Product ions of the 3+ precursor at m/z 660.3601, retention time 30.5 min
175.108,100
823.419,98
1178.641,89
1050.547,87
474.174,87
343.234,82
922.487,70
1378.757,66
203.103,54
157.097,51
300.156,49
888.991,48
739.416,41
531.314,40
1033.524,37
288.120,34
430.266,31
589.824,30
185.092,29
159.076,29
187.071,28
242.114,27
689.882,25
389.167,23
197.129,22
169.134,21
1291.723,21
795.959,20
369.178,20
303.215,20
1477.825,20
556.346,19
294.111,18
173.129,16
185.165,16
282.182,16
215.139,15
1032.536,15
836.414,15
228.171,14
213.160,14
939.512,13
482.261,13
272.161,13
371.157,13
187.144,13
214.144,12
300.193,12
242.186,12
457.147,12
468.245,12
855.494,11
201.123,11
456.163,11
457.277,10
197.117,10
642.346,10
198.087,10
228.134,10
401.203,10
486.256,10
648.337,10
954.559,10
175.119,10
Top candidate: TTGEIVSIKQVYETSPVK - 0.99
Formula: C88H147N21O30 | Theoretical neutral mass: 1978.0623 Da | Precursor mass error: -1.9 ppm | Cleavages seen: 13 of 17 | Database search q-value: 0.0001 | Source protein: Large ribosomal subunit protein eL20 (RpL18A, P41093) | Location: 57-74 | Observed mass: 1978.058 Da | Stretches of unproven order: G3-E4, Y12-E13, P16-K18
Identified fragments: TG internal 159.076 | PV-CO internal 169.134 | SI-CO internal 173.129 | a(2) 175.108 | b(2)-H2O 185.092 | IV-CO internal 185.165 | GE internal 187.071 | PV internal 197.129 | SI internal 201.123 | b(2) 203.103 | IV internal 213.160 | QV internal 228.134 | y(2)-H2O 228.171 | b(3)-H2O 242.114 | IK internal 242.186 | IVS-H2O internal 282.182 | TGE internal 288.120 | GEI internal 300.156 | IVS internal 300.193 | y(3) 343.234 | b(4)-H2O 371.157 | b(4) 389.167 | TGEI internal 401.203 | y(4) 430.266 | SIKQ internal 457.277 | y(5) 531.314 | y(10)++ 589.824 | y(6)-H2O 642.346 | y(12)++ 689.882 | y(13)++ 739.416 | y(14)++ 795.959 | y(7) 823.419 | y(16)++ 888.991 | y(8) 922.487 | y(17)++ 939.512 | y(9)-H2O 1032.536 | y(9)-NH3 1033.524 | y(9) 1050.547 | y(10) 1178.641 | y(11) 1291.723 | y(12) 1378.757 | y(13) 1477.825

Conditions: Material from Drosophila melanogaster was analysed. Recorded for this sample: material: ovary; genotype: transgenic Zucchini-TurboID; treatment: bait: Zucchini-TurboID; extract: streptavidin-enriched biotinylated peptides. Protein cleavage by trypsin. Note that the data were acquired on Orbitrap Eclipse with HCD fragmentation.